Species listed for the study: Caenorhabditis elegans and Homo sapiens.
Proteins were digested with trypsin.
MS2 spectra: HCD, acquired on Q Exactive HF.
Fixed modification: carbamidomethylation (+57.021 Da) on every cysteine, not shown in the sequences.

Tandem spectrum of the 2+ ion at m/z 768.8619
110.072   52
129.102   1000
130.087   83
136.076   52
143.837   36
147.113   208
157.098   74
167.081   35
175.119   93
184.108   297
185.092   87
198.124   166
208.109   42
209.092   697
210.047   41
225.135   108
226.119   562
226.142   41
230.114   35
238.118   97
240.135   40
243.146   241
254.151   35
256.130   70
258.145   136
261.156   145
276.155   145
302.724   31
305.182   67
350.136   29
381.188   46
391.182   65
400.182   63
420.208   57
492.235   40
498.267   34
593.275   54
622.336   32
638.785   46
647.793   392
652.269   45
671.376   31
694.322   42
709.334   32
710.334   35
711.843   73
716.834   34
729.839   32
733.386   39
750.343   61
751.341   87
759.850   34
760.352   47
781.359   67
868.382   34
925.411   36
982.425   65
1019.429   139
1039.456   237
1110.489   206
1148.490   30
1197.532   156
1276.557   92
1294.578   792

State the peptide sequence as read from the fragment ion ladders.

With m/z 768.8619 and charge 2+, the precursor has a neutral mass of 1535.709 Da.

From the C-terminus, the y series, with water plus one proton (19.018) as its origin:
y1 147.113: +128.095 = K
y2 276.155: +129.042 = E
y3 391.182: +115.027 = D
y4 492.235: +101.053 = T
y5 593.275: +101.040 = T
y6 694.322: +101.047 = T
y7 781.359: +87.037 = S
y8 868.382: +87.023 = S
y9 925.411: +57.029 = G
y10 982.425: +57.014 = G
y11 1039.456: +57.031 = G
y12 1110.489: +71.033 = A
y13 1197.532: +87.043 = S
y14 1294.578: +97.046 = P
How far from the last y ion to MH+? 242.14 = a gap that may be E + L/I, or K + N (this step gives no order)

Reading the b ions from the N-terminus, with a proton (1.007) as the start:
b2 243.146: +242.139 = a gap that may be E + L/I, or K + N (this step gives no order)
b ion 498.267: +255.121 = residues not identified by this step

The steps fix [gap 242.139]PSAGGGSSTTTDEK, where a mass stands for residues that they leave open.

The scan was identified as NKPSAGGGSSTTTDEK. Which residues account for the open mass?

Gap 242.139 -> NK (242.138)
Peptide mass: 1535.706 Da (calculated).

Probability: 99%
Peak assignments:
129.102,y1-H2O
1294.578,y14
226.119,b2-NH3
647.793,y14++
243.146,b2
1039.456,y11
147.113,y1
1110.489,y12
1197.532,y13
276.155,y2
258.145,y2-H2O
225.135,b2-H2O
238.118,PSA-H2O internal
1276.557,y14-H2O
185.092,PS internal
130.087,y1-NH3
157.098,PS-CO internal
711.843,y15++
256.130,PSA internal
781.359,y7
391.182,y3
982.425,y10
593.275,y5
760.352,prec-NH3++
638.785,y14-H2O++
694.322,y6
492.235,y4
925.411,y9
167.081,PS-H2O internal
868.382,y8
498.267,b5
759.850,prec-H2O++